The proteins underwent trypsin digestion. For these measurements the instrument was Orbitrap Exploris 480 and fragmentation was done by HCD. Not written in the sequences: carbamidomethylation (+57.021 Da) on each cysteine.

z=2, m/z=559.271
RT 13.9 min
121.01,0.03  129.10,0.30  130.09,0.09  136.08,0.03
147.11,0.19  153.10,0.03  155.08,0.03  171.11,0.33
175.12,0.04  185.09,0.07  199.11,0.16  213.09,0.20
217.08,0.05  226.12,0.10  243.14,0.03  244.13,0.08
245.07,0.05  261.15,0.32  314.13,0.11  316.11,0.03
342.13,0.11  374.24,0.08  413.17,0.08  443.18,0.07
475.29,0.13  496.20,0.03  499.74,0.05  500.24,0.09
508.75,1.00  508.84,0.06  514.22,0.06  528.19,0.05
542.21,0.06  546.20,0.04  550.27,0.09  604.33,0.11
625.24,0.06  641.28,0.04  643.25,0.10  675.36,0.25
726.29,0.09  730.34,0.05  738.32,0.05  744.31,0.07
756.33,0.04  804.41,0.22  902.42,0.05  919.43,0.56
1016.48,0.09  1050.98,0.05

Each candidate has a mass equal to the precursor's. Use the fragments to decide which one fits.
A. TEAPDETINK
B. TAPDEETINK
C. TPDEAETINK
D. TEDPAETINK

C
How many b and y ions does each candidate match? 10 for A, 10 for B, 16 for C and 12 for D.

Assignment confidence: high, 99%
Marked peaks: 129.10 y1-H2O, 130.09 y1-NH3, 147.11 y1, 171.11 a2, 185.09 internal-PD-CO, 199.11 b2, 213.09 internal-PD, 217.08 internal-DE-CO, 243.14 y2-H2O, 244.13 y2-NH3, 245.07 internal-DE, 261.15 y2, 314.13 b3, 316.11 internal-DEA, 342.13 internal-PDE, 374.24 y3, 413.17 internal-PDEA, 443.18 b4, 475.29 y4, 496.20 b5-H2O, 499.74 y9-H2O²⁺, 508.75 y9²⁺, 514.22 b5, 542.21 internal-PDEAE, 550.27 p-H2O²⁺, 604.33 y5, 625.24 b6-H2O, 643.25 b6, 675.36 y6, 726.29 b7-H2O, 744.31 b7, 804.41 y7, 919.43 y8, 1016.48 y9